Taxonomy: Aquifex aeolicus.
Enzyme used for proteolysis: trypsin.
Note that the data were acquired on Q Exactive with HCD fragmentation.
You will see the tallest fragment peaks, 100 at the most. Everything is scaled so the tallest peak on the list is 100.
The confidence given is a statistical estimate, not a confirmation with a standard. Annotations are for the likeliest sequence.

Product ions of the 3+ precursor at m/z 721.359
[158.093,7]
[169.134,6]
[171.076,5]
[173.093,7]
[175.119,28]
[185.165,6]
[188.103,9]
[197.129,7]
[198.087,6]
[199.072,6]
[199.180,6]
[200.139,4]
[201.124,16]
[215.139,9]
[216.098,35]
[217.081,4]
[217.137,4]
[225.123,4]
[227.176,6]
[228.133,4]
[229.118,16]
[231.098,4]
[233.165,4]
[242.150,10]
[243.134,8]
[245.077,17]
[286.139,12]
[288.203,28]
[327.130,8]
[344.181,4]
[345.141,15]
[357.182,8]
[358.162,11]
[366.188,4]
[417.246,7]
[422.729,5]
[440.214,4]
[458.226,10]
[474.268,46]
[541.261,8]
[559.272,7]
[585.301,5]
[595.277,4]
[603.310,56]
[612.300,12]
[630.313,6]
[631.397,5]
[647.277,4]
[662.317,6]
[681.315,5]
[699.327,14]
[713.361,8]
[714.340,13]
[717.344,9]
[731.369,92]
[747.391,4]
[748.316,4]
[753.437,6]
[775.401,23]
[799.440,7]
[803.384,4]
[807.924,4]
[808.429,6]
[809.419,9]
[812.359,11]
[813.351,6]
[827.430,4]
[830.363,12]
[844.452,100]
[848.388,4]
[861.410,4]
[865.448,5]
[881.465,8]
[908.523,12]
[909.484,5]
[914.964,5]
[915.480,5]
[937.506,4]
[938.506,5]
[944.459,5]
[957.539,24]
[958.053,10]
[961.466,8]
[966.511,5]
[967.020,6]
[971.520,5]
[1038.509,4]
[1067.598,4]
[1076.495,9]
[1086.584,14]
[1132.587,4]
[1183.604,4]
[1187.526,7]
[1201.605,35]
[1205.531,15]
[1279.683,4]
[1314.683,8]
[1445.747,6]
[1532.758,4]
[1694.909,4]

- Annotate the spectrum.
  y1 at 175.119 | y2 at 288.203 | y3 at 417.246 | y4 at 474.268 | y5 at 603.310 | y6 at 731.369 | y6++ at 366.188 | y7 at 844.452 | y7++ at 422.729 | y8 at 957.539 | y9 at 1086.584 | y10 at 1201.605 | y11 at 1314.683 | y13 at 1532.758 | b2 at 216.098 | b3 at 345.141 | b4 at 458.226 | b5 at 559.272 | b6 at 630.313 | b7 at 717.344 | b8 at 848.388 | b9 at 961.466 | b10 at 1076.495 | b11 at 1205.531 | y1-NH3 at 158.093 | y5-H2O at 585.301 | y6-H2O at 713.361 | y6-NH3 at 714.340 | y6-H2O++ at 357.182 | y7-NH3 at 827.430 | y10-H2O at 1183.604 | b2-H2O at 198.087 | b2-NH3 at 199.072 | b3-H2O at 327.130 | b4-H2O at 440.214 | b5-H2O at 541.261 | b6-H2O at 612.300 | b7-H2O at 699.327 | b11-H2O at 1187.526 | a2 at 188.103 | int. TA at 173.093 | int. LT-H2O at 197.129 | int. IL-CO at 199.180 | int. ID-CO at 201.124 | int. LT at 215.139 | int. DE-CO at 217.081 | int. EL-H2O at 225.123 | int. IL at 227.176 | int. ID at 229.118 | int. TE at 231.098 | int. LQ at 242.150 | int. EL at 243.134 | int. DE at 245.077 | int. TEL at 344.181 | int. IDE at 358.162

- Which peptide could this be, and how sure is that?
  #1 NTELTASMIDEILQEGEIR, firm

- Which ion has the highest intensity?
  At m/z 844.452 the ion is y7, which denotes the last 7 residues (LQEGEIR), charge 1+.

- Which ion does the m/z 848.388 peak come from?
  The ion b8 accounts for m/z 848.388: the first 8 residues (NTELTASM), charge 1+.